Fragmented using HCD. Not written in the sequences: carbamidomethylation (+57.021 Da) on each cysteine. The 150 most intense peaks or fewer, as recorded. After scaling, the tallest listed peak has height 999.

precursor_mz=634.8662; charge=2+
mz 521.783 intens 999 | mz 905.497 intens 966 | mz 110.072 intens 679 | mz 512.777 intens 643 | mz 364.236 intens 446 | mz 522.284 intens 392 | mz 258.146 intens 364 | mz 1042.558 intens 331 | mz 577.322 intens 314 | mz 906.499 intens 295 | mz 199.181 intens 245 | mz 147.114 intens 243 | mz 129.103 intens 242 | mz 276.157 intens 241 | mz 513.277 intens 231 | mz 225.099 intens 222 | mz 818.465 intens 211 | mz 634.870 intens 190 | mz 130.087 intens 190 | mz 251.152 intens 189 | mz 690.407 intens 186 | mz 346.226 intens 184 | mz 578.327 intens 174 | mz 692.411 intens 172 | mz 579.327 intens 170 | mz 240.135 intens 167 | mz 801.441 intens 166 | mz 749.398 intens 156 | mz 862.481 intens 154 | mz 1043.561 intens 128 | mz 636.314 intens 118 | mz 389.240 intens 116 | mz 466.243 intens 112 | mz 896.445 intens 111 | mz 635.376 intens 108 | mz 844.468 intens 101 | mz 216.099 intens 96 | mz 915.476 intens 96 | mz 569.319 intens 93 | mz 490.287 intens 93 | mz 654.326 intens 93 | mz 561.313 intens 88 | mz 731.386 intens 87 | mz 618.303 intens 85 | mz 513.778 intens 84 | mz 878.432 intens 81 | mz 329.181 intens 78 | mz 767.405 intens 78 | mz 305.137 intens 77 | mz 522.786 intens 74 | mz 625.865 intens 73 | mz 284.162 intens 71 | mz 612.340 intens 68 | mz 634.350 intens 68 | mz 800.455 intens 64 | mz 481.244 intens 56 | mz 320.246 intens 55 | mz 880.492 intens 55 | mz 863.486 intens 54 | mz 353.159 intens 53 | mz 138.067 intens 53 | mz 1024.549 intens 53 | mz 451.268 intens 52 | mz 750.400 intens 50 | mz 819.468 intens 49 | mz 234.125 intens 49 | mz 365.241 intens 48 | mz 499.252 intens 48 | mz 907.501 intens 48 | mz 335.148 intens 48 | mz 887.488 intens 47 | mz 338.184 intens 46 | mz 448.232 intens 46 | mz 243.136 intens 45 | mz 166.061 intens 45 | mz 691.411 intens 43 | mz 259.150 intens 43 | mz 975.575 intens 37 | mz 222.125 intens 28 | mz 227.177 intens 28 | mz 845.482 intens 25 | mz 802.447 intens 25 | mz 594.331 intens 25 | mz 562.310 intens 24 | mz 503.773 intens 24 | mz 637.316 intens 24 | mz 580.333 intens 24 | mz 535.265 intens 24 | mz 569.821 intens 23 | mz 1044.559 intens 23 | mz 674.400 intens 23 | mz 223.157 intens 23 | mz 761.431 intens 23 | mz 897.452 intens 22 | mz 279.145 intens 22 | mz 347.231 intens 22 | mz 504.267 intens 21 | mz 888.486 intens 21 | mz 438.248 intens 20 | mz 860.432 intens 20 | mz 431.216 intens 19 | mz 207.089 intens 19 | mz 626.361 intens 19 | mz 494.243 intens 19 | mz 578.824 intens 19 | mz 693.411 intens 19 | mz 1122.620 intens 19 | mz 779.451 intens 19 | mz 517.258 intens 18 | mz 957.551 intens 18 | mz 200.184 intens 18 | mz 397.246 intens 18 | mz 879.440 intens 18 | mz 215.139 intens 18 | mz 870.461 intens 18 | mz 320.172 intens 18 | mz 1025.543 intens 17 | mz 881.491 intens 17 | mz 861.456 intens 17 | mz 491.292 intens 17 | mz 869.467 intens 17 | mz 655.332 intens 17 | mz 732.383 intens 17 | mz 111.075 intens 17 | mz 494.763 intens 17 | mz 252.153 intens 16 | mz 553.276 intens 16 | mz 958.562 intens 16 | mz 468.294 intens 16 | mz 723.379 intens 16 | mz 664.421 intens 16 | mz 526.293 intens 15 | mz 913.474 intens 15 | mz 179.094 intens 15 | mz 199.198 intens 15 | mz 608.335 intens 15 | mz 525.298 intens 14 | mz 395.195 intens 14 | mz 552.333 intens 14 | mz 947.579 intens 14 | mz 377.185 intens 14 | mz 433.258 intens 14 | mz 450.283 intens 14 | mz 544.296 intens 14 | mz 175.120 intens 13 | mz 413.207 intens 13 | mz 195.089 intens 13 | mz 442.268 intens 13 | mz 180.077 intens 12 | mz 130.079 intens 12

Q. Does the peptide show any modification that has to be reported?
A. Nope.

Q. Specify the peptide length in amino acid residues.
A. Peptide length = 11 residues.

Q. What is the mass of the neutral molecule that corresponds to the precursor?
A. Applying (m/z − 1.00728) × 2 yields 1267.718 Da.

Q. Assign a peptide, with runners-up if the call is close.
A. ILHSQISTIEK
Match confidence: 99%

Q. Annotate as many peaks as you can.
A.
| m/z | ion |
|---|---|
| 147.114 | y1 |
| 276.157 | y2 |
| 389.240 | y3 |
| 490.287 | y4 |
| 577.322 | y5 |
| 690.407 | y6 |
| 818.465 | y7 |
| 905.497 | y8 |
| 1042.558 | y9 |
| 521.783 | y9^2+ |
| 227.177 | b2 |
| 364.236 | b3 |
| 451.268 | b4 |
| 692.411 | b6 |
| 779.451 | b7 |
| 880.492 | b8 |
| 1122.620 | b10 |
| 129.103 | y1-H2O |
| 130.087 | y1-NH3 |
| 258.146 | y2-H2O |
| 800.455 | y7-H2O |
| 801.441 | y7-NH3 |
| 887.488 | y8-H2O |
| 1024.549 | y9-H2O |
| 512.777 | y9-H2O^2+ |
| 569.319 | y10-H2O^2+ |
| 346.226 | b3-H2O |
| 433.258 | b4-H2O |
| 561.313 | b5-H2O |
| 674.400 | b6-H2O |
| 761.431 | b7-H2O |
| 862.481 | b8-H2O |
| 975.575 | b9-H2O |
| 199.181 | a2 |
| 664.421 | a6 |
| 625.865 | parent-H2O^2+ |
| 634.870 | parent^2+ |
| 207.089 | internal HS-H2O |
| 215.139 | internal TI |
| 216.099 | internal SQ |
| 223.157 | internal LH-CO |
| 225.099 | internal HS |
| 243.136 | internal IE |
| 251.152 | internal LH |
| 320.172 | internal LHS-H2O |
| 329.181 | internal SQI |
| 335.148 | internal HSQ-H2O |
| 338.184 | internal LHS |
| 353.159 | internal HSQ |
| 431.216 | internal STIE |
| 466.243 | internal LHSQ |
| 110.072 | H immonium |
| 111.075 | H immonium isotope |
| 200.184 | a2 isotope |
| 252.153 | internal LH isotope |
| 259.150 | y2-H2O isotope |
| 347.231 | b3-H2O isotope |
| 365.241 | b3 isotope |
| 491.292 | y4 isotope |
| 513.277 | y9-H2O^2+ isotope |
| 513.778 | y9-H2O^2+ 2nd isotope |
| 522.284 | y9^2+ isotope |
| 522.786 | y9^2+ 2nd isotope |
| 569.821 | y10-H2O^2+ isotope |
| 578.327 | y5 isotope |
| 626.361 | parent-H2O^2+ isotope |
| 635.376 | parent^2+ isotope |
| 691.411 | y6 isotope |
| 693.411 | b6 isotope |
| 802.447 | y7-NH3 isotope |
| 819.468 | y7 isotope |
| 863.486 | b8-H2O isotope |
| 881.491 | b8 isotope |
| 888.486 | y8-H2O isotope |
| 906.499 | y8 isotope |
| 907.501 | y8 2nd isotope |
| 1043.561 | y9 isotope |
| 1044.559 | y9 2nd isotope |

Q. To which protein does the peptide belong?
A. Phosphatidylinositol-3-phosphate phosphatase MTMR7 (MTMR7, Q9Y216), residues 50 to 60.

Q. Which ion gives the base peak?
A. The annotation at m/z 521.783 is y9^2+, which stands for the last 9 residues (HSQISTIEK), charge 2+.

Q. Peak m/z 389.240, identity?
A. The ion y3 accounts for m/z 389.240: the last 3 residues (IEK), charge 1+.